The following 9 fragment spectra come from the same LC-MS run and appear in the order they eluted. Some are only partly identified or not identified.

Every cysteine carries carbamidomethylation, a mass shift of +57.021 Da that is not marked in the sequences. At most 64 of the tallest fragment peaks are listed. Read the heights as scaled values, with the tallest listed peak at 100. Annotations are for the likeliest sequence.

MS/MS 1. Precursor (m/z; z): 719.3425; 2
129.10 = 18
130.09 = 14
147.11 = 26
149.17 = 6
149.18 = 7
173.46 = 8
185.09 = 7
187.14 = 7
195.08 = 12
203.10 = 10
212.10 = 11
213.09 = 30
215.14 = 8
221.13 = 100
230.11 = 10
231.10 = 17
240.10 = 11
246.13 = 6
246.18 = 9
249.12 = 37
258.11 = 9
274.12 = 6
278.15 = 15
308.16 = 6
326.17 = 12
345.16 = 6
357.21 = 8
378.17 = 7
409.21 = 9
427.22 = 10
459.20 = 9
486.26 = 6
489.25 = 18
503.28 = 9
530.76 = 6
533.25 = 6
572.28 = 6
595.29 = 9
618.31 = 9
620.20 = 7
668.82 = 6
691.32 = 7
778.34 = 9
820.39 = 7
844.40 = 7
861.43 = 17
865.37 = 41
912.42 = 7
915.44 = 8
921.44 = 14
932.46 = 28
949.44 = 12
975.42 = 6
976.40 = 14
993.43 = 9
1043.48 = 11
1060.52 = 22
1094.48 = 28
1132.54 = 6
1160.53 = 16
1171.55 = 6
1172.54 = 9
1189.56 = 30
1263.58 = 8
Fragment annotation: 147.11 y1, 278.15 y2, 489.25 y4, 861.43 y7, 932.46 y8, 1060.52 y9, 530.76 y9^2, 1189.56 y10, 595.29 y10^2, 668.82 y11^2, 249.12 b2, 378.17 b3, 820.39 b7, 949.44 b8, 1160.53 b10, 129.10 y1-18, 130.09 y1-17, 844.40 y7-17, 915.44 y8-17, 1043.48 y9-17, 1171.55 y10-18, 1172.54 y10-17, 221.13 a2, 921.44 a8, 1132.54 a10, 212.10 int. PN, 230.11 int. EQ-28, 240.10 int. EQ-18, 258.11 int. EQ
Best match: TFEQASREPNMK
Conf.: 99%
Elemental formula: C60H96N18O21S; Intensity explained: 57%; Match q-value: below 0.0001; Precursor neutral mass: 1436.670 Da

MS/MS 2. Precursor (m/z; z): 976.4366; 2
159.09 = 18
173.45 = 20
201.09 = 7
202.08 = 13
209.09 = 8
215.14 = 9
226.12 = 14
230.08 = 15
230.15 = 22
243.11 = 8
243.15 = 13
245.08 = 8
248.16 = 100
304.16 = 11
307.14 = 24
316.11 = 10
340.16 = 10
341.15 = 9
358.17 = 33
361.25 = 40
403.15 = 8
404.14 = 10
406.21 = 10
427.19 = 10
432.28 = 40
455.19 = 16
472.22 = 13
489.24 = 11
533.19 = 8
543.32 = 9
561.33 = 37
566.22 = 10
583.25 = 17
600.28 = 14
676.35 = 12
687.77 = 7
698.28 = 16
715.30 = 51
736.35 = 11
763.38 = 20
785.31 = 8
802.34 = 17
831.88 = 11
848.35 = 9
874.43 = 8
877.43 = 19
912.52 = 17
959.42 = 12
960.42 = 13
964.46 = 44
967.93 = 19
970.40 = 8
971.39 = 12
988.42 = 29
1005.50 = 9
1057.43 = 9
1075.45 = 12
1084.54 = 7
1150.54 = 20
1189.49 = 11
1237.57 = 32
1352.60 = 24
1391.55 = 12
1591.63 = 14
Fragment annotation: 248.16 y2, 361.25 y3, 432.28 y4, 561.33 y5, 676.35 y6, 763.38 y7, 877.43 y8, 964.46 y9, 1150.54 y10, 1237.57 y11, 1352.60 y12, 243.15 b2, 358.17 b3, 472.22 b4, 600.28 b5, 715.30 b6, 802.34 b7, 988.42 b8, 1075.45 b9, 1189.49 b10, 1391.55 b12, 1591.63 b14, 230.15 y2-18, 543.32 y5-18, 226.12 b2-17, 340.16 b3-18, 341.15 b3-17, 455.19 b4-17, 583.25 b5-17, 698.28 b6-17, 785.31 b7-17, 970.40 b8-18, 971.39 b8-17, 1057.43 b9-18, 687.77 b12-17^2, 960.42 a8, 967.93 prec-17^2, 201.09 int. EA, 202.08 int. SN, 215.14 int. LT, 230.08 int. ND, 243.11 int. NQ, 245.08 int. DE, 316.11 int. DEA, 403.15 int. SDEA, 404.14 int. SNSD, 159.09 imm W
Best match: KNDNQDSWSNSDEALTK
Conf.: 99%
Elemental formula: C79H122N24O34; Intensity explained: 82%; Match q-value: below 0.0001; Precursor neutral mass: 1950.859 Da

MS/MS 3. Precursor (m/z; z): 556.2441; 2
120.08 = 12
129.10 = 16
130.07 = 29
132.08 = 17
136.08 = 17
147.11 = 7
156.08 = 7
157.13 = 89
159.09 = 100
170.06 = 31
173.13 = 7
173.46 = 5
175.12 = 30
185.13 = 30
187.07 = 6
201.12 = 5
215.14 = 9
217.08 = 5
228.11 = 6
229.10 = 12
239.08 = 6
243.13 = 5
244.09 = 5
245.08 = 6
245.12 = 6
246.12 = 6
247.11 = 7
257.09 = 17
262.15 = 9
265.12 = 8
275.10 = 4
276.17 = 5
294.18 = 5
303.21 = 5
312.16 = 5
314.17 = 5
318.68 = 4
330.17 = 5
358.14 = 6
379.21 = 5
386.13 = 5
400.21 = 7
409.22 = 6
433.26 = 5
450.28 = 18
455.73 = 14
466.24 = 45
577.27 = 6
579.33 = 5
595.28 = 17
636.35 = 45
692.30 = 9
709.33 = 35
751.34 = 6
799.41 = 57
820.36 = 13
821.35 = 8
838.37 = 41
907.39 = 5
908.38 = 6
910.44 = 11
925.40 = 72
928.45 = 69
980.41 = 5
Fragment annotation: 262.15 y2, 409.22 y3, 466.24 y4, 595.28 y5, 709.33 y6, 838.37 y7, 925.40 y8, 245.12 y2-17, 577.27 y5-18, 692.30 y6-17, 820.36 y7-18, 821.35 y7-17, 907.39 y8-18, 908.38 y8-17, 246.12 a2, 120.08 imm F, 159.09 imm W
Best match: WSENEGFRS
Conf.: 99%
Elemental formula: C48H66N14O17; Intensity explained: 37%; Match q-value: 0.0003; Precursor neutral mass: 1110.474 Da

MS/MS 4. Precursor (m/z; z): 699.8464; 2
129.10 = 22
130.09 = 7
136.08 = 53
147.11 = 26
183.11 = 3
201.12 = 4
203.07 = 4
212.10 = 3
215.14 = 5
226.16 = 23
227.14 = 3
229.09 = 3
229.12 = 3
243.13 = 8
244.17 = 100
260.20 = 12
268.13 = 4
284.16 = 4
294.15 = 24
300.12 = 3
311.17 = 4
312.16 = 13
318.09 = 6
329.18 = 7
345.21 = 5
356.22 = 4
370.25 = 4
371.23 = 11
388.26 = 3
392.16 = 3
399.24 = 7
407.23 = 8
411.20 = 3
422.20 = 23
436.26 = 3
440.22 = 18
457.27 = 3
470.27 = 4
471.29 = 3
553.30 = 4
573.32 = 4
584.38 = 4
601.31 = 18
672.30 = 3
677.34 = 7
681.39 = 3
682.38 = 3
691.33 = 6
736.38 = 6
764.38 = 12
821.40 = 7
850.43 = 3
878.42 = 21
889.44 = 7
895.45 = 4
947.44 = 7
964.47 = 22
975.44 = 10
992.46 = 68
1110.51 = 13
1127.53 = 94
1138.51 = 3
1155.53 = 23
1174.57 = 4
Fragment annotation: 147.11 y1, 244.17 y2, 407.23 y3, 399.24 b3, 470.27 b4, 601.31 b5, 764.38 b6, 821.40 b7, 411.20 b7^2, 878.42 b8, 992.46 b9, 1155.53 b10, 129.10 y1-18, 130.09 y1-17, 226.16 y2-18, 227.14 y2-17, 975.44 b9-17, 1138.51 b10-17, 573.32 a5, 736.38 a6, 850.43 a8, 964.47 a9, 1127.53 a10, 691.33 prec-17^2, 215.14 int. LE-28, 229.09 int. GGN, 243.13 int. LE, 392.16 int. YGGN, 136.08 imm Y
Best match: RLEAMYGGNYPK
Conf.: 99%
Elemental formula: C62H95N17O18S; Intensity explained: 71%; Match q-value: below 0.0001; Precursor neutral mass: 1397.678 Da

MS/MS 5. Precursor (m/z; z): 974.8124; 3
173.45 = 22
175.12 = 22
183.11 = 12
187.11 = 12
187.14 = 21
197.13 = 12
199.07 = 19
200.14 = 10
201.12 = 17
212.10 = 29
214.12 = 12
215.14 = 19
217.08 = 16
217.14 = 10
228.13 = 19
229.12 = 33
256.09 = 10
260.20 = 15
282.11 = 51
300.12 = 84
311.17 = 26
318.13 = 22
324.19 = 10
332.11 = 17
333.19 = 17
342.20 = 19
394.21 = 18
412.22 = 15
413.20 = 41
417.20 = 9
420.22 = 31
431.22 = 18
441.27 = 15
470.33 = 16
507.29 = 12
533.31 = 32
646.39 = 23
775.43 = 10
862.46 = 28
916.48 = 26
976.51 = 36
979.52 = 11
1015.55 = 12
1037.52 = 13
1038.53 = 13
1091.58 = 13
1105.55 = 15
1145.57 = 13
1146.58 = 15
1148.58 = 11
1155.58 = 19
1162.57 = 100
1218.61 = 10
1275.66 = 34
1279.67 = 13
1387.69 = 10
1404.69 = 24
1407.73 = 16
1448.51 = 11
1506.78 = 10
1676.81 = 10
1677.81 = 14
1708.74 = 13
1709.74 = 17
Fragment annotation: 175.12 y1, 333.19 y3, 420.22 y4, 533.31 y5, 646.39 y6, 775.43 y7, 862.46 y8, 976.51 y9, 1105.55 y10, 1162.57 y11, 1275.66 y12, 1404.69 y13, 1676.81 y16, 217.08 b2, 318.13 b3, 431.22 b4, 199.07 b2-18, 300.12 b3-18, 413.20 b4-18, 183.11 int. VT-18, 187.14 int. TI-28, 197.13 int. TI-18, 201.12 int. VT, 212.10 int. PN, 214.12 int. NV, 215.14 int. TI, 311.17 int. PNV, 412.22 int. PNVT, 1677.81 y16 13C
Best match: DTTIYPNVTLQGNTEIGENSEILSGTR
Conf.: 99%
Elemental formula: C123H200N34O48; Intensity explained: 58%; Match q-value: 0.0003; Precursor neutral mass: 2921.415 Da

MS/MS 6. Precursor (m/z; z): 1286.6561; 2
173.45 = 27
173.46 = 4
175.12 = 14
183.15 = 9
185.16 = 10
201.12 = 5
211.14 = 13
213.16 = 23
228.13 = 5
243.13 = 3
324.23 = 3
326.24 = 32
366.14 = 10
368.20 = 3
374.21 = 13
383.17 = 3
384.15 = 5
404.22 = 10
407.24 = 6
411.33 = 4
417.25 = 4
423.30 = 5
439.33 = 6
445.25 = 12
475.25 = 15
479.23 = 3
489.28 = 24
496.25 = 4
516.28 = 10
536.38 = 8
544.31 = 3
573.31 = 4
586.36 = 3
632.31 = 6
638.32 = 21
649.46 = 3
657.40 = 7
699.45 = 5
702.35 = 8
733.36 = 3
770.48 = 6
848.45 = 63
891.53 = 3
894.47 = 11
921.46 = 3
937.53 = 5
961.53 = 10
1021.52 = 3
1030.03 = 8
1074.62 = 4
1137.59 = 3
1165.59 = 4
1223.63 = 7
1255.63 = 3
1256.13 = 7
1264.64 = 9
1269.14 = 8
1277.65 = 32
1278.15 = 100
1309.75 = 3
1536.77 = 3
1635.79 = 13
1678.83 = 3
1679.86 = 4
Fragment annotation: 175.12 y1, 489.28 y5, 894.47 y8, 1223.63 y11, 1635.79 y15, 1030.03 y19^2, 1165.59 y22^2, 937.53 b10, 1678.83 b17, 921.46 b18^2, 1021.52 y19-17^2, 383.17 b5-18, 384.15 b5-17, 496.25 b6-18, 1277.65 prec-18^2, 1278.15 prec-17^2, 228.13 int. GVA
Best match: QGGGTIPGIRPGEETVEYLEGVASR
Conf.: 90%
Elemental formula: C110H178N32O39; Intensity explained: 36%; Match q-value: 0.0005; Precursor neutral mass: 2571.298 Da

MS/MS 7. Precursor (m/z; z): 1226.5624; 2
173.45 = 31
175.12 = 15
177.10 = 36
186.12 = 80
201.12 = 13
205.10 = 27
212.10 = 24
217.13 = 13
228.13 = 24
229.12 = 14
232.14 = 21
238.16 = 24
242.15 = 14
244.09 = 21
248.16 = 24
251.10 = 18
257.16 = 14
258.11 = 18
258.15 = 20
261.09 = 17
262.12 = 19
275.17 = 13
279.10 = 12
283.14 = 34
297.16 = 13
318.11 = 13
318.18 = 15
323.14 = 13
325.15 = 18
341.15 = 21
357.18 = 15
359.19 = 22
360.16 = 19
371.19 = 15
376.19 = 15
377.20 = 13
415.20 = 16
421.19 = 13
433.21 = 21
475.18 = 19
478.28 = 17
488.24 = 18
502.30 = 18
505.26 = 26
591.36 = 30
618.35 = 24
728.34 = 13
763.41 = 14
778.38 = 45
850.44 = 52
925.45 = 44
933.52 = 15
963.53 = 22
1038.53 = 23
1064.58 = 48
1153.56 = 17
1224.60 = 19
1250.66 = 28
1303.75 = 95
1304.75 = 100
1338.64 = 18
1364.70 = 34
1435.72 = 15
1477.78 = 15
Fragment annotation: 248.16 y2, 377.20 y3, 505.26 y4, 618.35 y5, 778.38 y6, 925.45 y7, 1038.53 y8, 1153.56 y9, 1224.60 y10, 1338.64 y11, 205.10 b2, 318.18 b3, 433.21 b4, 359.19 y3-18, 488.24 y4-17, 415.20 b4-18, 177.10 a2, 371.19 int. LQE, 376.19 int. FLD, 421.19 int. IFC
Best match: GFLDYFNEQNADIFCLQETK
Conf.: 99%
Elemental formula: C110H158N26O36S; Intensity explained: 29%; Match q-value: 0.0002; Precursor neutral mass: 2451.110 Da

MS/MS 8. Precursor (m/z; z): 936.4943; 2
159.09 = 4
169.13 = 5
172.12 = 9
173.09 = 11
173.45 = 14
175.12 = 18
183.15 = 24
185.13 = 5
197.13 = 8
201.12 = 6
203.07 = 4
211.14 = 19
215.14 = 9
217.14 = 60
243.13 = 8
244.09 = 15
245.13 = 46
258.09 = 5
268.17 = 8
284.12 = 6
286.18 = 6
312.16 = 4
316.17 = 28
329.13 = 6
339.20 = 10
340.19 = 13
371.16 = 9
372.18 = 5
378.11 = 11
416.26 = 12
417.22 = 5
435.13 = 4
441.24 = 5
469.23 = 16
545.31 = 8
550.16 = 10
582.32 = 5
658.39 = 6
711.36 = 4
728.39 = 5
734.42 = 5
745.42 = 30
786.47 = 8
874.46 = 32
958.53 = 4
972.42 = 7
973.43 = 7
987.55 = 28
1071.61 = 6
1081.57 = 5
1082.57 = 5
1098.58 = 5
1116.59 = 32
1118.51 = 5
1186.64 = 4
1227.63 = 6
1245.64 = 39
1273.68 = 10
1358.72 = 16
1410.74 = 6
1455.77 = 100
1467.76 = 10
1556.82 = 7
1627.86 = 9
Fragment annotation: 175.12 y1, 416.26 y3, 545.31 y4, 658.39 y5, 745.42 y6, 874.46 y7, 987.55 y8, 1116.59 y9, 1245.64 y10, 1358.72 y11, 1455.77 y12, 728.39 y12^2, 1556.82 y13, 1627.86 y14, 245.13 b2, 316.17 b3, 417.22 b4, 1098.58 y9-18, 1227.63 y10-18, 217.14 a2, 173.09 int. AT, 183.15 int. PL-28, 185.13 int. LA, 201.12 int. SL, 211.14 int. PL, 215.14 int. LE-28, 243.13 int. LE, 268.17 int. LAT-18, 286.18 int. LAT, 340.19 int. PLE, 372.18 int. LEE, 441.24 int. TPLE, 469.23 int. PLEE, 582.32 int. PLEEI, 711.36 int. PLEEIE
Best match: MLATPLEEIESLEQLR
Conf.: 99%
Elemental formula: C81H138N20O28S; Intensity explained: 75%; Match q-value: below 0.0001; Precursor neutral mass: 1870.974 Da
Probably co-isolated: DSVSVGVVATLSDIGHSDLSINQLLDR/3 at m/z 937.49, with 203.07 b2, 958.53 y8, 1071.61 y9, 1186.64 y10, 1273.68 y11, 1410.74 y12, 1467.76 y13

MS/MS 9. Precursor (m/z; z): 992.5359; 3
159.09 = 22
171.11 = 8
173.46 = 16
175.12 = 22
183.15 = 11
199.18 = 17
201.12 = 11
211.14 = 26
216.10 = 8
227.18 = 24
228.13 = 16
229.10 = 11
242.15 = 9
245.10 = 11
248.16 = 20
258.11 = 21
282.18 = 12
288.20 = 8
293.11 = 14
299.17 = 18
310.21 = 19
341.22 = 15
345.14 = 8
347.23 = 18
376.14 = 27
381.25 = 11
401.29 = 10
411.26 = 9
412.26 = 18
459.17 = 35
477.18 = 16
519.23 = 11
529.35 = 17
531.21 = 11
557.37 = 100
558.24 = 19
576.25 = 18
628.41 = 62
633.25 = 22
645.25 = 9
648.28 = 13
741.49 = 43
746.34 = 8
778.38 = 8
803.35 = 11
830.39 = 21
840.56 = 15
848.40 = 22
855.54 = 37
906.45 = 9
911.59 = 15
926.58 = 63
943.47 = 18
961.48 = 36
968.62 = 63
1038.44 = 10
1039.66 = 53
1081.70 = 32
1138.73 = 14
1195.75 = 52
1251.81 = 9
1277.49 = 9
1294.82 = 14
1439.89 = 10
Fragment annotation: 248.16 y2, 347.23 y3, 557.37 y5, 628.41 y6, 741.49 y7, 840.56 y8, 911.59 y9, 968.62 y10, 1081.70 y11, 1251.81 y13, 1439.89 y15, 519.23 b4, 648.28 b5, 848.40 b7, 961.48 b8, 830.39 b7-18, 943.47 b8-18, 228.13 int. GAV, 242.15 int. IGA, 282.18 int. IAP, 310.21 int. PLV, 341.22 int. GIIG, 345.14 int. QES, 376.14 int. PMM(ox), 381.25 int. VIAP, 411.26 int. SLIP, 477.18 int. PMM(ox)T, 576.25 int. PMM(ox)TV, 159.09 imm W
Best match: FGWQESLIPMM(ox)TVSTGIIGAVIAPLVTK
Conf.: 50%
Not ruled out: FGWQESLIPM(ox)MTVSTGIIGAVIAPLVTK [45%]
These differ only in where the modification sits.
Precursor neutral mass: 2974.586 Da
Probably co-isolated: DASQENPTFDGDIYEVGVIANIVQIIR/3 at m/z 992.84, with 175.12 y1, 288.20 y2, 401.29 y3, 529.35 y4, 531.21 b5, 645.25 b6, 855.54 y7, 926.58 y8, 1039.66 y9, 1138.73 y10, 1195.75 y11, 1277.49 b12, 1294.82 y12

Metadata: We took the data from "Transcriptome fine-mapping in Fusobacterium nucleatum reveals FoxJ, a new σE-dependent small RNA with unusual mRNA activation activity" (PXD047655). The origin of the sample is Fusobacterium nucleatum subsp. nucleatum ATCC 23726. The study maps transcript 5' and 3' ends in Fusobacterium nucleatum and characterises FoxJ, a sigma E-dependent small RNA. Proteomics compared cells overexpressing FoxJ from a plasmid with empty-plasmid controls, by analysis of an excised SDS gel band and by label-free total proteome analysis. Conditions of this sample: strain: ATCC 23726; material: cells; genome: NZ_CP028109.1. Proteins were subjected to digestion with trypsin. The mass spectrometer used was Orbitrap Fusion, with HCD as the fragmentation method.